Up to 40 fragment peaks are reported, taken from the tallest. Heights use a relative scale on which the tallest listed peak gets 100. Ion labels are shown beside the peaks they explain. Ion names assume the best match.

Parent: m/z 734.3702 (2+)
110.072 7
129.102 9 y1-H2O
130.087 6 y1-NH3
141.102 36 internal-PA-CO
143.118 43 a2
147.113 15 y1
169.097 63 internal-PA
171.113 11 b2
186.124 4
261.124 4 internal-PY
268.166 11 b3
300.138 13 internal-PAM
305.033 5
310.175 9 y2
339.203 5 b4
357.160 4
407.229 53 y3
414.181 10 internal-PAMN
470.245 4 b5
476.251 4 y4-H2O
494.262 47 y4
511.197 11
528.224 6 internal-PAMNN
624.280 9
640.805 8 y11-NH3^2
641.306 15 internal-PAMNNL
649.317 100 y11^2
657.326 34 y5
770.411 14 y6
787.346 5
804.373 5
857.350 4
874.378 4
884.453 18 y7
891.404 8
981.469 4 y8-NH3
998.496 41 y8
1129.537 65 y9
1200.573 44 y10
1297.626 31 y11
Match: GLPAMNNLYSPYK
ID confidence: high
Elemental formula: C67H102N16O19S | Monoisotopic mass: 1466.7228 Da | Matched intensity: 92% | From protein: One cut domain family member 2 (ONECUT2, O95948) | Position in protein: 203-215 | Order not shown by the fragments: G1-L2

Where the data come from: Origin (species): Homo sapiens. The sample: strain: U2OS; material: cells; method: Q Exactive HF. Digestion enzyme: trypsin. Precursor fragmentation: HCD.